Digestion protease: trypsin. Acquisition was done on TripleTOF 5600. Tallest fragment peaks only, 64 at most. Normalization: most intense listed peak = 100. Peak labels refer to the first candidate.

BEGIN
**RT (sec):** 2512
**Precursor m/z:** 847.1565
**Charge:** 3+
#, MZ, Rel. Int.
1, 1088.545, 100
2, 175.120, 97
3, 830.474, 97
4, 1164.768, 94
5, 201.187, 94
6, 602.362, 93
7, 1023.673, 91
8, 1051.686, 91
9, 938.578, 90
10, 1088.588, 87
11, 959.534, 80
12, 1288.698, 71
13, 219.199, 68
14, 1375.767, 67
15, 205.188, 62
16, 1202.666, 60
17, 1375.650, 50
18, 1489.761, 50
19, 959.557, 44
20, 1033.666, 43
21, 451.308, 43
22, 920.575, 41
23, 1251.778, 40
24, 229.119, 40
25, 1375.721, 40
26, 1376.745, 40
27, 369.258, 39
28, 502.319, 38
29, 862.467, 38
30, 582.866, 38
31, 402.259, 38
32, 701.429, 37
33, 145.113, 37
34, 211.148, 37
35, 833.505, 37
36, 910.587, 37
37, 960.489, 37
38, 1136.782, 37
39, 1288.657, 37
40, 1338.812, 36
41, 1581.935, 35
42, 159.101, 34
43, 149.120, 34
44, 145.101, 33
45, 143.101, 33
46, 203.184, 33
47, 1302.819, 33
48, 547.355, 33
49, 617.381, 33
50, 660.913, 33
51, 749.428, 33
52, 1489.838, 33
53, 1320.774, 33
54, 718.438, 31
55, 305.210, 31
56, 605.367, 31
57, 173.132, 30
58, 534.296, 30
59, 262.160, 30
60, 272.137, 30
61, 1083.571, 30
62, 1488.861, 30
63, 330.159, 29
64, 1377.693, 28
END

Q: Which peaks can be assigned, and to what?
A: 175.12 = y1+ | 602.36 = y5+ | 701.43 = y6+ | 830.47 = y7+ | 959.53 = y8+ | 1088.55 = y9+ | 1288.66 = y11+ | 1375.72 = y12+ | 369.26 = b1++ | 938.58 = b3+ | 1051.69 = b4+ | 1164.77 = b5+ | 1251.78 = b6+ | 1338.81 = b7+ | 272.14 = y2-NH3+ | 920.58 = b3-H2O+ | 1033.67 = b4-H2O+ | 617.38 = b6-H2O++ | 660.91 = b7-H2O++ | 910.59 = a3+ | 1023.67 = a4+ | 305.21 = tag ion

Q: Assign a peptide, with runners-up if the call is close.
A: [+304.2054]-K[+304.2054]NSLISSLEEEVSILNR
Confidence: 99%
Close rivals: nothing close